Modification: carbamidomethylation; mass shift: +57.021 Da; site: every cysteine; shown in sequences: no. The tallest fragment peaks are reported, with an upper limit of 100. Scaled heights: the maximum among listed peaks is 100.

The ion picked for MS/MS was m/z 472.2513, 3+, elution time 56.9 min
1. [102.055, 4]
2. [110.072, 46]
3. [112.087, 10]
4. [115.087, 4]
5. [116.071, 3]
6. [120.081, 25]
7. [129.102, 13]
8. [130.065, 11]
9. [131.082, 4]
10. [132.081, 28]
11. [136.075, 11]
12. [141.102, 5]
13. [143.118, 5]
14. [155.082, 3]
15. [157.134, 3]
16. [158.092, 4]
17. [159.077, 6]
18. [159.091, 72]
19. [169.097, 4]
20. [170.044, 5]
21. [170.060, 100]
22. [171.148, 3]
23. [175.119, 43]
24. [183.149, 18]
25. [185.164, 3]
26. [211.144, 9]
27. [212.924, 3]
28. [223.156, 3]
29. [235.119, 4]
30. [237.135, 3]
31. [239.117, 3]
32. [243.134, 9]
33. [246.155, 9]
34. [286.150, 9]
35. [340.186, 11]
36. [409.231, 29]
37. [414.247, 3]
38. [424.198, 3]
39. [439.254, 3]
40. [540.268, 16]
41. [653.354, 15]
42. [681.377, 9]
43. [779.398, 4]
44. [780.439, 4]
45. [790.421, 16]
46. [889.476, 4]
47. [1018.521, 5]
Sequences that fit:
1) WPLEVHLMPHR, 99%
Modifications: none; Chemical formula: C66H99N19O14S; Monoisotopic mass: 1413.7340 Da; Precursor mass error: -1.3 ppm; Explained intensity: 53%; Source protein: Galactose-1-phosphate uridylyltransferase (galT, A0A4Y4BC72); Residues: 295-305
Peak assignments: 102.06 [Imm-E], 110.07 [Imm-H], 112.09 [Imm-R-NH3], 158.09 [y1-NH3+], 159.09 [Imm-W], 175.12 [y1+], 183.15 [internal PL-CO], 211.14 [internal PL], 235.12 [internal PH], 237.14 [internal VH], 243.13 [internal LE], 340.19 [internal PLE], 409.23 [y3+], 439.25 [internal PLEV], 540.27 [y4+], 653.35 [y5+], 790.42 [y6+], 889.48 [y7+], 1018.52 [y8+]

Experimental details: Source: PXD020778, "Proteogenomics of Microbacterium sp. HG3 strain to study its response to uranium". Taxon: Microbacterium sp. Recorded for this sample: strain: HG3. The digesting enzyme was trypsin. MS instrument: Q Exactive HF.